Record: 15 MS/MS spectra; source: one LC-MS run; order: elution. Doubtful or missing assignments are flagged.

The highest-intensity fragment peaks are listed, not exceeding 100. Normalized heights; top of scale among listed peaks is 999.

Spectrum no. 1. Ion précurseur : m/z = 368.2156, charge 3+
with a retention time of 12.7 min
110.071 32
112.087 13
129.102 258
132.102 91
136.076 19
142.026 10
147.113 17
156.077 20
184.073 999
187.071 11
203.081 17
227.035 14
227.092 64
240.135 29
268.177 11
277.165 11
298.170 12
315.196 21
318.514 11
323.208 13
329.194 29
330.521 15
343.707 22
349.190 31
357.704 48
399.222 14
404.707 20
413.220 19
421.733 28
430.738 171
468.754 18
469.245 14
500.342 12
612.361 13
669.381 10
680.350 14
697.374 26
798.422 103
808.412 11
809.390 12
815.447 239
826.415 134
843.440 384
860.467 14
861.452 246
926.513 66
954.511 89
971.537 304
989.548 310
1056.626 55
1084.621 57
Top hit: KRRSEGEKI
Assignment confidence: 0.90
Alternative assignments: none close
Error: -0.4 ppm | Organism: Homo sapiens | Order not shown by the fragments: K1-E5
Peak assignments:
imm. R-17: 112.087
y1: 132.102
b2-17: 268.177
b5(2+): 329.194
b6-17(2+): 349.190
b6(2+): 357.704
b7-18(2+): 413.220
b6-17: 697.374
a7: 815.447
b7-17: 826.415
b7: 843.440
b8-17: 954.511
b8: 971.537

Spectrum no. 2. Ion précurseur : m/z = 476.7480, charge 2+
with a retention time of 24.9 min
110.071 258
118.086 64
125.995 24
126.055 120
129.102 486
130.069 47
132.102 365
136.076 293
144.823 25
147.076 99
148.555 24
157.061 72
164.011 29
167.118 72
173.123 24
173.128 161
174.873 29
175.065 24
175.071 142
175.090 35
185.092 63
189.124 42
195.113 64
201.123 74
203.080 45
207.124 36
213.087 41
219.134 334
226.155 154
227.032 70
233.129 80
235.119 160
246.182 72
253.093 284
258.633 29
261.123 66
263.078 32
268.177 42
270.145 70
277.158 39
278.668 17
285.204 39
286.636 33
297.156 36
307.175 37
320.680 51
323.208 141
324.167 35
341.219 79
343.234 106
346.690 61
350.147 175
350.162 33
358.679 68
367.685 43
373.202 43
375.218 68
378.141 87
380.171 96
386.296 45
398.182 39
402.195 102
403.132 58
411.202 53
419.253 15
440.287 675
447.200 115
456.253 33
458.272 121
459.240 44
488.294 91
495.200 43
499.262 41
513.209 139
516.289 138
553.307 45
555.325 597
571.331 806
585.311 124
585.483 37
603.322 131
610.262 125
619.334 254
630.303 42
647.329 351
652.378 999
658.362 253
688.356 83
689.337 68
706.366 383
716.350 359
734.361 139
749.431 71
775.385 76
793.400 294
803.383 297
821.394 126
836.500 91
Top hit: KRSSGMSSL
Assignment confidence: 0.90
Alternative assignments: none close
Error: +0.7 ppm | Organism: Homo sapiens | Order not shown by the fragments: K1-R2, S3-G5
Peak assignments:
y1: 132.102
y2-18: 201.123
y2: 219.134
b2-17: 268.177
b2: 285.204
b6(2+): 324.167
b7-18(2+): 358.679
b7(2+): 367.685
b8-18(2+): 402.195
b8(2+): 411.202
a5: 488.294
b5-17: 499.262
b5: 516.289
a6: 619.334
b6-17: 630.303
b6: 647.329
a7: 706.366
b7-18: 716.350
b7: 734.361
a8: 793.400
b8-18: 803.383
b8: 821.394

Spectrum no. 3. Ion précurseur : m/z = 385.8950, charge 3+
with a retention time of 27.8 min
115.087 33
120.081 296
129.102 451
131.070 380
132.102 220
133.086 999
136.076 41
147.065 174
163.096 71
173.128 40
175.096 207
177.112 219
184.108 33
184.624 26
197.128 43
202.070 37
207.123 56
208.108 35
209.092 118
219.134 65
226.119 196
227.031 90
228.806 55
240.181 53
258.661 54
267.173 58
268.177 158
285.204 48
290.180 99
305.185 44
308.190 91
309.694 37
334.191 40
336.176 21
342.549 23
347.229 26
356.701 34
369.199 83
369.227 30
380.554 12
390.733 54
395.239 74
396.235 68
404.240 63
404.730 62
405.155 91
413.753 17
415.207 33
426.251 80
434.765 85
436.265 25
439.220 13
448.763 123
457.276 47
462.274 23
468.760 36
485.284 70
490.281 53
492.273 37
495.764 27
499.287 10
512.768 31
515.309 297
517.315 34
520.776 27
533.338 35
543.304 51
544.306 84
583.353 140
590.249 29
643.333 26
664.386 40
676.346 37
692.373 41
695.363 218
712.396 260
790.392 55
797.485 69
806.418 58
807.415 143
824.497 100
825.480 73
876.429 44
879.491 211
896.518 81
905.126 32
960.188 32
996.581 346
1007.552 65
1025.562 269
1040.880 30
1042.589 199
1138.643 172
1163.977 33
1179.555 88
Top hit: RRNREIAQL
Assignment confidence: 0.85
Alternative assignments: none close
Error: -0.1 ppm | Organism: Homo sapiens | Order not shown by the fragments: R1-R4
Peak assignments:
y1: 132.102
b5(2+): 356.701
b6-18(2+): 404.240
b6-17(2+): 404.730
b7(2+): 448.763
b4: 583.353
b5-17: 695.363
b5: 712.396
a6: 797.485
b6: 825.480
b7-17: 879.491
b7: 896.518
b8-17: 1007.552

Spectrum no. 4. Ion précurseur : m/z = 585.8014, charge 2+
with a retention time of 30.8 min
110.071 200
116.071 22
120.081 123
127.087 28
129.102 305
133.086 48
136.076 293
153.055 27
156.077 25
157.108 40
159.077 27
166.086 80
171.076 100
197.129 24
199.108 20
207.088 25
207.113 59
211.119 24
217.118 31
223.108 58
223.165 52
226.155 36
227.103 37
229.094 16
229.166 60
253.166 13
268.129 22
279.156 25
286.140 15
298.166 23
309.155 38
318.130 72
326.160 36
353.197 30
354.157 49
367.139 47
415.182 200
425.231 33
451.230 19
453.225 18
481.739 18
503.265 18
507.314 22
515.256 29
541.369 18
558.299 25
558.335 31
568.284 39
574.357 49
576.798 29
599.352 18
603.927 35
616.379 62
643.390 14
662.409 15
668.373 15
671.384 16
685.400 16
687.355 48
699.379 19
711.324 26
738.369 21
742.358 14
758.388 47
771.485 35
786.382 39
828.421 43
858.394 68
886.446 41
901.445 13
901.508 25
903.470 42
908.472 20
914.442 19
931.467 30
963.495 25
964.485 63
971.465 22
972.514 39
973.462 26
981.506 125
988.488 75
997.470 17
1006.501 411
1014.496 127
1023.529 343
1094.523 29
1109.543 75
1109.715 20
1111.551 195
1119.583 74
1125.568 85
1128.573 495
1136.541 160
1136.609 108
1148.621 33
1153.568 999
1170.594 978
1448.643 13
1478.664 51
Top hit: RRFRCTQGF
Assignment confidence: 0.90
Alternative assignments: none close
Error: +0.5 ppm | Organism: Homo sapiens | Order not shown by the fragments: C5-Q7
Peak assignments:
imm. F: 120.081
y1: 166.086
y2: 223.108
b8(2+): 503.265
parent-18(2+): 576.798
b4-17: 599.352
b4: 616.379
y6: 711.324
y7: 858.394
b7-17: 931.467
b8-17: 988.488
y8-17: 997.470
y8: 1014.496
parent: 1170.594

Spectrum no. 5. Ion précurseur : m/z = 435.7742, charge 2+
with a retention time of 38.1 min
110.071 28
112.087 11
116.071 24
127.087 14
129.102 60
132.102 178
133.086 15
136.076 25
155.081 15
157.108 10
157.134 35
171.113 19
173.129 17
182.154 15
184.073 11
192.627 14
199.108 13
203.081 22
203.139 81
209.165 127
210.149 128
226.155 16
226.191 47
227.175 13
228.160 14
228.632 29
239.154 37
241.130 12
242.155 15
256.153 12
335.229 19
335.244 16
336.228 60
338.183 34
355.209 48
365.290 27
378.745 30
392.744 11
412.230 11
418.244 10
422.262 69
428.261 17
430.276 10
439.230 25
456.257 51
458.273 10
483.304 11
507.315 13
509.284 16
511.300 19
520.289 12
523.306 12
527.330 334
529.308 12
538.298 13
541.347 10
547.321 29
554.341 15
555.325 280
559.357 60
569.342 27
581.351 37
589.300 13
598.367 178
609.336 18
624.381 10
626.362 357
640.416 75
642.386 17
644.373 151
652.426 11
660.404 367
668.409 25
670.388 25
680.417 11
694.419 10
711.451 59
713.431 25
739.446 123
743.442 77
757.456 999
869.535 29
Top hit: IPTRTVAI
Assignment confidence: 0.65
Alternative assignments: LLGERVAL [0.15]; LLEGRVAL [0.15]
Peak assignments for the first candidate:
imm. R-17: 112.087
y1: 132.102
y2: 203.139
internal PTR: 355.209
internal RTVA: 428.261
internal PTRT: 456.257
internal TRTV: 458.273
y5-18: 541.347
internal PTRTV: 555.325
y5: 559.357
b5: 569.342
internal PTRTVA: 626.362
a6: 640.416
y6: 660.404
b6: 668.409
a7: 711.451
b7: 739.446
y7: 757.456

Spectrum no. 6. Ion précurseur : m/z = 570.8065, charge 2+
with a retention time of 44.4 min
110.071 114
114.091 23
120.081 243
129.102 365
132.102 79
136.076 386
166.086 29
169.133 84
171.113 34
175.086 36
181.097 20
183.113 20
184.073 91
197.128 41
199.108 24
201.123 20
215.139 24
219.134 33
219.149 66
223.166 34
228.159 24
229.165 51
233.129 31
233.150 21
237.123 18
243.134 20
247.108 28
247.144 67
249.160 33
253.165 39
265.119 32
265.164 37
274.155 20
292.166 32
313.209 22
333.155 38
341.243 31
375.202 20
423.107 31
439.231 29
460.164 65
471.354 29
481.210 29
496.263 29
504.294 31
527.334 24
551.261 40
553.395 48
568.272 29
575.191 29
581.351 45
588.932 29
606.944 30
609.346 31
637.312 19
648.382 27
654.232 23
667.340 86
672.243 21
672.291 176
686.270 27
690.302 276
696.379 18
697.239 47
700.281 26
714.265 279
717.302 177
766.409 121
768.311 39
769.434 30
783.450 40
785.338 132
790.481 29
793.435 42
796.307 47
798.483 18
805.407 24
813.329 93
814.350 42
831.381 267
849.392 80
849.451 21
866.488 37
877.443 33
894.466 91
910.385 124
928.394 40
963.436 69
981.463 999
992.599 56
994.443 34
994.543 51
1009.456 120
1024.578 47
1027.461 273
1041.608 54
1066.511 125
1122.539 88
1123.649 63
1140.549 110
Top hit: VFQVVERTY
Assignment confidence: 0.90
Alternative assignments: none close
Error: +0.8 ppm | Organism: Homo sapiens | Order not shown by the fragments: V1-F2, R7-Y9
Peak assignments:
imm. F: 120.081
imm. Y: 136.076
a2: 219.149
b2: 247.144
y2-18: 265.119
b3: 375.202
y3: 439.231
y4: 568.272
y5: 667.340
y6: 766.409
y7-17: 877.443
y7: 894.466

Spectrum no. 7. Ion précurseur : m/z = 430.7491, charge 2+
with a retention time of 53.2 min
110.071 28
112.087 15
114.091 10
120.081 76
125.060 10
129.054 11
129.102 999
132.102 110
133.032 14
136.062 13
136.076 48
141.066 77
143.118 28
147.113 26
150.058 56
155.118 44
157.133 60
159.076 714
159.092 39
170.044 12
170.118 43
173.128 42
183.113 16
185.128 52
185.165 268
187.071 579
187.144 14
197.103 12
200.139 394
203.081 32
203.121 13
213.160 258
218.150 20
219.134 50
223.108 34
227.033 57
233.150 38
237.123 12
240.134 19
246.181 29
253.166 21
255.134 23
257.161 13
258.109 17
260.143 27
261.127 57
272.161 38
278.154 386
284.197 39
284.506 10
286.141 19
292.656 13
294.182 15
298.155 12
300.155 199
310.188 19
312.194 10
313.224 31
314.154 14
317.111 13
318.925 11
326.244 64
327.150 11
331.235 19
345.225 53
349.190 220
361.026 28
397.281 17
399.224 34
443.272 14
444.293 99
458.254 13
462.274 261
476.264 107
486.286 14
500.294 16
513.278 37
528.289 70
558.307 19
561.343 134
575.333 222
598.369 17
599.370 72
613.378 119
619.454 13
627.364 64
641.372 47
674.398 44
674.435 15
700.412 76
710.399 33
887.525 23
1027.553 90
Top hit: DALVLAKM
Assignment confidence: 0.95
Alternative assignments: none close
Error: -0.1 ppm | Organism: Homo sapiens | Order not shown by the fragments: D1-A2
Peak assignments:
y1: 150.058
a2: 159.076
b2: 187.071
y2-18: 260.143
y2-17: 261.127
a3: 272.161
y2: 278.154
internal ALV: 284.197
b3: 300.155
internal LAK: 313.224
internal LVL: 326.244
y3: 349.190
internal ALVL: 397.281
b4: 399.224
y4: 462.274
y5: 561.343

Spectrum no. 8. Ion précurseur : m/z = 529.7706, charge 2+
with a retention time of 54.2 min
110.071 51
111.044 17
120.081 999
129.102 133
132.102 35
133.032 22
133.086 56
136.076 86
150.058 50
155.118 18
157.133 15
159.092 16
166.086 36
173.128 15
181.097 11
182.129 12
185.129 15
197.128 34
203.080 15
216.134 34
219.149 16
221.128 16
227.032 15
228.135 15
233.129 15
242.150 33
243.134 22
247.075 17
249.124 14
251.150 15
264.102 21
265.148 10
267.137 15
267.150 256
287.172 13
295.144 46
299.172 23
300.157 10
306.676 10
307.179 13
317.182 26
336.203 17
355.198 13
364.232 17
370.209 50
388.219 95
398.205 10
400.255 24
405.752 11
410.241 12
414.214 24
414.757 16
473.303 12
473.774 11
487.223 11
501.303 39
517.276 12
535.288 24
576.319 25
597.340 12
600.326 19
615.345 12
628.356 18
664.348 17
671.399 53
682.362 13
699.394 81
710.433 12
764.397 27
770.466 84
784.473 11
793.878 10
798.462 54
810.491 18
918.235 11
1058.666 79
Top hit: FFTSKALNM
Assignment confidence: 0.75
Alternative assignments: none close
Peak assignments:
imm. F: 120.081
y1: 150.058
internal AL-28: 157.133
internal AL: 185.129
internal SK: 216.134
internal FT-28: 221.128
internal LN: 228.135
y2-17: 247.075
internal FT: 249.124
y2: 264.102
a2: 267.150
internal SKA: 287.172
b2: 295.144
internal ALN: 299.172
internal TSK: 317.182
internal TSKA: 388.219
internal SKAL: 400.255
y5: 576.319
b6-18: 664.348
b6: 682.362
y7: 764.397

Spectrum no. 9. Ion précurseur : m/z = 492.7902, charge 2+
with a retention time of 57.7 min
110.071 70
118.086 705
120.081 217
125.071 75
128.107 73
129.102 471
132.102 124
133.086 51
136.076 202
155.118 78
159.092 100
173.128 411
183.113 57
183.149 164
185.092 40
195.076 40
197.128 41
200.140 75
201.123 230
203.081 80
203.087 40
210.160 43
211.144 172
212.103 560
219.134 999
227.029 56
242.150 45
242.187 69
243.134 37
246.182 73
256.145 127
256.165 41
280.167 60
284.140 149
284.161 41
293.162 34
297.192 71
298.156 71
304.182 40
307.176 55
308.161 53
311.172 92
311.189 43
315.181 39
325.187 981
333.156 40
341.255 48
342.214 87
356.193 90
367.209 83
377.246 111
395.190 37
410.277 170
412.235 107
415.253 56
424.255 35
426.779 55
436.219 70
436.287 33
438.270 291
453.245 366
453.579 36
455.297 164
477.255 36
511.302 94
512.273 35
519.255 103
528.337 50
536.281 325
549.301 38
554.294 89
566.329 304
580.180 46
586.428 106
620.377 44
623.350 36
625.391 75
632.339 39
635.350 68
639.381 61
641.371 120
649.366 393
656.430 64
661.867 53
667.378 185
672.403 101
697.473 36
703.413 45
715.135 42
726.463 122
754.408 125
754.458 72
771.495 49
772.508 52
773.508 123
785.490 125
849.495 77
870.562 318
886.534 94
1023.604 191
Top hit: LPNLQTVTV
Assignment confidence: 0.98
Alternative assignments: none close
Error: +0.7 ppm | Organism: Homo sapiens | Order not shown by the fragments: L1-P2
Peak assignments:
y1: 118.086
a2: 183.149
y2-18: 201.123
b2: 211.144
y2: 219.134
a3: 297.192
b3-18: 307.176
b3-17: 308.161
b3: 325.187
internal NLQ: 356.193
a4: 410.277
b4: 438.270
internal PNLQ: 453.245
b5-17: 549.301
internal PNLQT: 554.294
b5: 566.329
a6: 639.381
b6-18: 649.366
b6: 667.378

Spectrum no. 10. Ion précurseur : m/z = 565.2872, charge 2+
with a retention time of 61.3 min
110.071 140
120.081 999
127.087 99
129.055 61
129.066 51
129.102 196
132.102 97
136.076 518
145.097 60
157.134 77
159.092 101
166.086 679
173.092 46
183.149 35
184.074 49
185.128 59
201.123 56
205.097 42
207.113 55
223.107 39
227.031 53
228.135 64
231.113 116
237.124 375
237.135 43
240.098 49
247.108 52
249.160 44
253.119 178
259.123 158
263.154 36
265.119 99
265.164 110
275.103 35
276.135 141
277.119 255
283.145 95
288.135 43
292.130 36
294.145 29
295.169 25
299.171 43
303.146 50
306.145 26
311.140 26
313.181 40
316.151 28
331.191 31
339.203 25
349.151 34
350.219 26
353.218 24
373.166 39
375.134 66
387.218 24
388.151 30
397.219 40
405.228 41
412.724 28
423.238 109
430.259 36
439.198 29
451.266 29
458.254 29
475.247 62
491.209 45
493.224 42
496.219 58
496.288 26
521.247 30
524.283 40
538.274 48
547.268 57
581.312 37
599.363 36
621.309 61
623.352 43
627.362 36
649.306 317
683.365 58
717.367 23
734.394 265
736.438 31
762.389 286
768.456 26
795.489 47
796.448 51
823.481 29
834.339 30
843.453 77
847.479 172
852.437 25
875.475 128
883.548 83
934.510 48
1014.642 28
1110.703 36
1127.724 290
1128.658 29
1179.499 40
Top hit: FYQGIVQQF
Assignment confidence: 0.60
Alternative assignments: none close
Peak assignments:
imm. F: 120.081
imm. Y: 136.076
y1: 166.086
y2-18: 276.135
y2-17: 277.119
a2: 283.145
y2: 294.145
internal QGI: 299.171
b2: 311.140
internal YQG: 349.151
b3: 439.198
b4: 496.219

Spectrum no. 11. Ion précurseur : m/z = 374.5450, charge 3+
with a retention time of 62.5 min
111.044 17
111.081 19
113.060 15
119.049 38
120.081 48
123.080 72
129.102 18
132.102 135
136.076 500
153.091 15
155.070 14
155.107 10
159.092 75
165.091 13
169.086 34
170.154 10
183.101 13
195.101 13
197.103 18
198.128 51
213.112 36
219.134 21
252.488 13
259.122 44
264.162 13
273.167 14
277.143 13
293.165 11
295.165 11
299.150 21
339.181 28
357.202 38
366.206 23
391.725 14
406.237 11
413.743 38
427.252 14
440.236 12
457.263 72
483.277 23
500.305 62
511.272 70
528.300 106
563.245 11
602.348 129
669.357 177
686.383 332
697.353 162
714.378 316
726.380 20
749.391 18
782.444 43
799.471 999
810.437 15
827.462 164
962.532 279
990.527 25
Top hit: GRSRAWLYL
Assignment confidence: 0.95
Alternative assignments: none close
Error: -0.9 ppm | Organism: Homo sapiens | Order not shown by the fragments: G1-R4
Peak assignments:
y1: 132.102
imm. Y: 136.076
imm. W: 159.092
b2-17: 197.103
a3: 273.167
y2: 295.165
b4-17: 440.236
b4: 457.263
a5: 500.305
b5-17: 511.272
b5: 528.300
a6: 686.383
b6-17: 697.353
b6: 714.378
a7: 799.471
b7-17: 810.437
b7: 827.462
a8: 962.532
b8: 990.527

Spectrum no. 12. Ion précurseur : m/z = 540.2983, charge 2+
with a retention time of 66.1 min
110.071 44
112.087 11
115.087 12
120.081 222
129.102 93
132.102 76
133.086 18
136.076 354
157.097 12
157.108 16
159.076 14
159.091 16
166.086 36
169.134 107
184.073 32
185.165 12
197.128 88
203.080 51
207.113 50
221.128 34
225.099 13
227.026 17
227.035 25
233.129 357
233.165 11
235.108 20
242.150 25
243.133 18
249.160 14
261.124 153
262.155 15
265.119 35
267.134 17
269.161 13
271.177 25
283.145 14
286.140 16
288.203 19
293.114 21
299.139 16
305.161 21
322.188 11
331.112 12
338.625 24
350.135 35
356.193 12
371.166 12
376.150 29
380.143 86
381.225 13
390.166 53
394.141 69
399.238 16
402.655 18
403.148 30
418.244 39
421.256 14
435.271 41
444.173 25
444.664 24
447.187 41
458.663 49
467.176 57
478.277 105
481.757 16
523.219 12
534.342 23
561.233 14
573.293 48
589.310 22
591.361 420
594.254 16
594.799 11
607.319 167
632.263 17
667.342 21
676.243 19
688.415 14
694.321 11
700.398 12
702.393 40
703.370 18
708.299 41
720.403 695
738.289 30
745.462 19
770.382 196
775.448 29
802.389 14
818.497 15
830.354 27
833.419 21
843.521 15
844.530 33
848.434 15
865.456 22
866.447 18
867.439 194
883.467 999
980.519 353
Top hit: VPYEGVFRI
Assignment confidence: 0.99
Alternative assignments: none close
Error: +0.8 ppm | Organism: Homo sapiens | Order not shown by the fragments: none
Peak assignments:
imm. R-17: 112.087
imm. F: 120.081
internal GV-28: 129.102
y1: 132.102
imm. Y: 136.076
internal GV: 157.097
a2: 169.134
b2: 197.128
internal PY-28: 233.129
internal PY: 261.124
internal YE-28: 265.119
y2-17: 271.177
internal EGV: 286.140
y2: 288.203
internal YE: 293.114
internal YEG: 350.135
internal PYE: 390.166
y3-17: 418.244
y3: 435.271
internal PYEG: 447.187
y8-18(2+): 481.757
y4: 534.342
y5: 591.361
y6-18: 702.393
y6: 720.403
y7-18: 865.456
y7-17: 866.447
y7: 883.467
y8: 980.519

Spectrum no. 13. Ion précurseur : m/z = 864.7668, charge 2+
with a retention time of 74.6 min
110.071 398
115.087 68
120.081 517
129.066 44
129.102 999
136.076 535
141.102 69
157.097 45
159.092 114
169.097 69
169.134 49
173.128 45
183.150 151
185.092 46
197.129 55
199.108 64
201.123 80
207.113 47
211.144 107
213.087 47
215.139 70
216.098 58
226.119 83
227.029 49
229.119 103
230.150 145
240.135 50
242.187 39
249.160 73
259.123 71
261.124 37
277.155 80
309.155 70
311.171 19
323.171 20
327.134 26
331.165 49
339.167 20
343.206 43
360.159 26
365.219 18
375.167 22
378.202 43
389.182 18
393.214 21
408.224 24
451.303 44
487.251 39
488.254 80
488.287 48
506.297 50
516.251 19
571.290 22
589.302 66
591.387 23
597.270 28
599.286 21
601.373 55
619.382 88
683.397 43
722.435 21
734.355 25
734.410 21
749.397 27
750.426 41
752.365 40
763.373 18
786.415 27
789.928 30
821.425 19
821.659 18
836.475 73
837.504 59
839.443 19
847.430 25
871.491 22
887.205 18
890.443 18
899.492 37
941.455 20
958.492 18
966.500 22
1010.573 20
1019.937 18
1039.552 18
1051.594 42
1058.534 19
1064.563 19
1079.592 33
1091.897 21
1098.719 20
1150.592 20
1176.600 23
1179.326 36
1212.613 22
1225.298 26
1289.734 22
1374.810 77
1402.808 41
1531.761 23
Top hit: unknown

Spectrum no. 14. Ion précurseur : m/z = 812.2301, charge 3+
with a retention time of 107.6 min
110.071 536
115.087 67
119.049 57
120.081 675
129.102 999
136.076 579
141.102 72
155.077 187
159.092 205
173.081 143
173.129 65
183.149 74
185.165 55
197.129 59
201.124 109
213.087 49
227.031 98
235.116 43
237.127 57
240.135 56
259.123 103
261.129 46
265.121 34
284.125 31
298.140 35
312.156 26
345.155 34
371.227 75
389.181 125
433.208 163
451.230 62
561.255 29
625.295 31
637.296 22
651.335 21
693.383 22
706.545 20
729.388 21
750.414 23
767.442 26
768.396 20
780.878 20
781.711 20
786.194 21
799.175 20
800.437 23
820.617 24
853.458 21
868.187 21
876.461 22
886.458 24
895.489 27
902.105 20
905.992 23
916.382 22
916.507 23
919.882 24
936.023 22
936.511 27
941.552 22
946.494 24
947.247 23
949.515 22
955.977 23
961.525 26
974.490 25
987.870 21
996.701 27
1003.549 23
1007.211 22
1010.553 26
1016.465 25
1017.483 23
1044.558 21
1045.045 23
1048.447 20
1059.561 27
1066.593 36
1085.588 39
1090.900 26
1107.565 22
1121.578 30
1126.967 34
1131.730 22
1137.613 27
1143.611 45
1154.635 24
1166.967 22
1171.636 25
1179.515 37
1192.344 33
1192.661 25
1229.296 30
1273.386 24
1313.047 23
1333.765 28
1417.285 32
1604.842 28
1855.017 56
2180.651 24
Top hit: unassigned

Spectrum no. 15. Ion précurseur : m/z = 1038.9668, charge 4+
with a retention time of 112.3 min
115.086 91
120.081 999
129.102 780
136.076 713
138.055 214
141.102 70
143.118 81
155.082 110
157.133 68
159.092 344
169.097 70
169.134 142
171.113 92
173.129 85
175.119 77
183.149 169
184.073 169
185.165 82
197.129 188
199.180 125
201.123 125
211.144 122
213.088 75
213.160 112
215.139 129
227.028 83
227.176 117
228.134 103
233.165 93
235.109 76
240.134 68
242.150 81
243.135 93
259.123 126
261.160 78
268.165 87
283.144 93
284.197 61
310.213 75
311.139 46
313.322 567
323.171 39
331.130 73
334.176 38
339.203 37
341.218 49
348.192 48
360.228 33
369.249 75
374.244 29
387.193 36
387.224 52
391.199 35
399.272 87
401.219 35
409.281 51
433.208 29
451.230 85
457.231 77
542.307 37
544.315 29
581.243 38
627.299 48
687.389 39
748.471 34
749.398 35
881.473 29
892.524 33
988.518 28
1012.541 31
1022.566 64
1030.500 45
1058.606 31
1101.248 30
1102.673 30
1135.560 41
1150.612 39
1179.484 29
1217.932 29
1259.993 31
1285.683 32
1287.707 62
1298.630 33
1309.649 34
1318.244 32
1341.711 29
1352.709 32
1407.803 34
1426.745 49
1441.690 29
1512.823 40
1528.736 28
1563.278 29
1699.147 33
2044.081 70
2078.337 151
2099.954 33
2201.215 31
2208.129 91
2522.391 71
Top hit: no confident match

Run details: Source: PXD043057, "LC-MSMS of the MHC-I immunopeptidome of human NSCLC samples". The sample derives from Homo sapiens. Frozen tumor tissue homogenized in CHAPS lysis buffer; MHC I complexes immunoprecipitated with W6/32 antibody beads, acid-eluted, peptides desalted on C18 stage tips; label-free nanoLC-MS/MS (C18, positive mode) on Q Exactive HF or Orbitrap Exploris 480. Conditions of this sample: material: lung tumor tissue; clinical group: non-small cell lung carcinoma; extract: MHC class I immunoprecipitation (W6/32), eluted peptides. The spectra come from peptides that were not subjected to protease digestion.